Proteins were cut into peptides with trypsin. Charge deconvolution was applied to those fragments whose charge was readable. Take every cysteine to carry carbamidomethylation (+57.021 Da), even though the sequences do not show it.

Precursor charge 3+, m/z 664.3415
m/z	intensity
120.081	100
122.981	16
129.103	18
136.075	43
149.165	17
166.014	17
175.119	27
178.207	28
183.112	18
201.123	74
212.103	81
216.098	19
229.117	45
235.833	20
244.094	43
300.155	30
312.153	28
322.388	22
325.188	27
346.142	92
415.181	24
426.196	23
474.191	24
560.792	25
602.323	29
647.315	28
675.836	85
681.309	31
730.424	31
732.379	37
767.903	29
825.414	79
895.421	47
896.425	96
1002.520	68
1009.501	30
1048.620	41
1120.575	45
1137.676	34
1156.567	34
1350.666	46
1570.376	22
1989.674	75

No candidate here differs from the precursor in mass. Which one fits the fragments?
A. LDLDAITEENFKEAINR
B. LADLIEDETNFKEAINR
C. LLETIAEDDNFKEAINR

LDLDAITEENFKEAINR, listed as A.

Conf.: 0.99
Peaks accounted for: 175.119 -> y1; 602.323 -> y5; 730.424 -> y6; 1120.575 -> y9; 560.792 -> y9²⁺; 1350.666 -> y11; 675.836 -> y11²⁺; 732.379 -> y12²⁺; 767.903 -> y13²⁺; 825.414 -> y14²⁺; 229.117 -> b2; 201.123 -> a2; 300.155 -> internal LDA; 415.181 -> internal DLDA; 120.081 -> Imm-F